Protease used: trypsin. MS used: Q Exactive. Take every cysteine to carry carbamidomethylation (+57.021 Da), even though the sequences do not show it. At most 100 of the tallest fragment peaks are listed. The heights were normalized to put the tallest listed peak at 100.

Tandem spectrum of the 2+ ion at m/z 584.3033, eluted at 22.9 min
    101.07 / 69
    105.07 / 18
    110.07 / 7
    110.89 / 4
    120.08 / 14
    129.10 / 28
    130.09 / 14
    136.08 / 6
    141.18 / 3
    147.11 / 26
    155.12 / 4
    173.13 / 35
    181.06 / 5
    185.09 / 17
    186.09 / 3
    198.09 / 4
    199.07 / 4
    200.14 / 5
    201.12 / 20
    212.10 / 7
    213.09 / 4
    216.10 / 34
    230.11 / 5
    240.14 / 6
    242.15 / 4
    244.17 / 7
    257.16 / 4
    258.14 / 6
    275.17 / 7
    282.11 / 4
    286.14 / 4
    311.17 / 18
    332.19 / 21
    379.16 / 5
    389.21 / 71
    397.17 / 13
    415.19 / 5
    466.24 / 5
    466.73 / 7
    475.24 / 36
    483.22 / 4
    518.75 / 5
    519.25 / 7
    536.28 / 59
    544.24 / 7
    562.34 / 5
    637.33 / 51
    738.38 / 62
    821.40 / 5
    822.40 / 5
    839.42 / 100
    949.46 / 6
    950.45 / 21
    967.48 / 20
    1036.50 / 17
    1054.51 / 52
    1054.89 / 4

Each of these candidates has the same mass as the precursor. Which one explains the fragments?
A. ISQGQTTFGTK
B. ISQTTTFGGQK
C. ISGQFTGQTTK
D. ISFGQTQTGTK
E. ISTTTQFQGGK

B: ISQTTTFGGQK.

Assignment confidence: 0.99
Assignments: 147.11 (y1) | 275.17 (y2) | 332.19 (y3) | 389.21 (y4) | 536.28 (y5) | 637.33 (y6) | 738.38 (y7) | 839.42 (y8) | 967.48 (y9) | 1054.51 (y10) | 201.12 (b2) | 129.10 (y1-18) | 130.09 (y1-17) | 257.16 (y2-18) | 258.14 (y2-17) | 519.25 (y5-17) | 822.40 (y8-17) | 949.46 (y9-18) | 950.45 (y9-17) | 475.24 (y9-18^2) | 1036.50 (y10-18) | 311.17 (b3-18) | 173.13 (a2) | 198.09 (int. SQ-18) | 212.10 (int. QT-18) | 216.10 (int. SQ) | 230.11 (int. QT) | 101.07 (imm Q) | 120.08 (imm F)